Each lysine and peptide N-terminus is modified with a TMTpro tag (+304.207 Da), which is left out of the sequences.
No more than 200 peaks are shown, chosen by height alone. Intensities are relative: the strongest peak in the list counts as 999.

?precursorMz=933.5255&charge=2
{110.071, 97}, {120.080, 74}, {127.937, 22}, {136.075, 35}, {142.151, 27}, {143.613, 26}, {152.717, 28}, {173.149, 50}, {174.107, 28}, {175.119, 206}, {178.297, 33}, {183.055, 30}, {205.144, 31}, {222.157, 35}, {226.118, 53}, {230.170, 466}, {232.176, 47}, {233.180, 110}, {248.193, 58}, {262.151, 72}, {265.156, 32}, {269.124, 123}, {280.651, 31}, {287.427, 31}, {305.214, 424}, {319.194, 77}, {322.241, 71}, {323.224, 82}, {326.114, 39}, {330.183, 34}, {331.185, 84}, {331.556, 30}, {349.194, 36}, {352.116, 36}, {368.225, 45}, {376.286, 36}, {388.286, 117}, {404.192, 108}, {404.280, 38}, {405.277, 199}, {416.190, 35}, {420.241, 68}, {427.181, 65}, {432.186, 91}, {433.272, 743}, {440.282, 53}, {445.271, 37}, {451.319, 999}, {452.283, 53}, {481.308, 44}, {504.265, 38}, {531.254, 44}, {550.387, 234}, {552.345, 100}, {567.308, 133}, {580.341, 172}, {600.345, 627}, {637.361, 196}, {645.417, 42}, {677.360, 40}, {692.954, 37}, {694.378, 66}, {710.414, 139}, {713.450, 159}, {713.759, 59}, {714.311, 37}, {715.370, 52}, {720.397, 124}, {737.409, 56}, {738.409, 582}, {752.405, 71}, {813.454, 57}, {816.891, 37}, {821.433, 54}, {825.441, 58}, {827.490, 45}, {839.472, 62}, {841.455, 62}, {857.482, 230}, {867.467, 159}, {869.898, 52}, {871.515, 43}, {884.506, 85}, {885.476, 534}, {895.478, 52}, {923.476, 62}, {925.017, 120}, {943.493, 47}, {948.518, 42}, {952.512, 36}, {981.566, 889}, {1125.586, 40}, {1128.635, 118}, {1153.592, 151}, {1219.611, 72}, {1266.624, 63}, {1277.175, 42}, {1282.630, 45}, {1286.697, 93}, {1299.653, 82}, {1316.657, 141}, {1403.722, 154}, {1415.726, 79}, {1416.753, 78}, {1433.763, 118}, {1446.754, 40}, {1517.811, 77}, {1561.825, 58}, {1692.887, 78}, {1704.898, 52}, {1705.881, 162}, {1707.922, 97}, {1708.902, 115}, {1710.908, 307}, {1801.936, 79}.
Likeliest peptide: QFGTFPGNYVK (prob. 99%)
Molecular formula: C76[13C]14H134N16[15N]4O22
Precursor error: +1.7 ppm
Backbone bonds with an ion: 10 of 10
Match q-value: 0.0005
Observed mass: 1865.036 Da
Residues the ladder does not order: none
Annotated peaks: 451.319 is y1, 981.566 is y6, 433.272 is b1, 738.409 is b4, 885.476 is b5, 305.214 is whole tag, 550.387 is y2, 857.482 is a5, 405.277 is a1, 637.361 is b3, 580.341 is b2, 867.467 is b5-H2O, 713.450 is y3, 1153.592 is b8, 1316.657 is b9, 710.414 is a4, 720.397 is b4-H2O, 269.124 is int PGN, 925.017 is p-NH3 2+, 1128.635 is y7, 1433.763 is y10, 552.345 is a2, 1286.697 is y9, 432.186 is int PGNY, 884.506 is y5, 1415.726 is b10, 1416.753 is y10-NH3, 120.080 is imm(F), 827.490 is y4, 531.254 is int PGNYV, 416.190 is int FPGN, 136.075 is imm(Y)

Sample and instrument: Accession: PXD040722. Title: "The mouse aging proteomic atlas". The biological source of the sample is Mus musculus. Sample details: strain: C57BL/6J; genotype: wild type; mixed in run: ages 6, 15, 24 and 30 months. enzyme=trypsin. MS instrument: Orbitrap Fusion Lumos.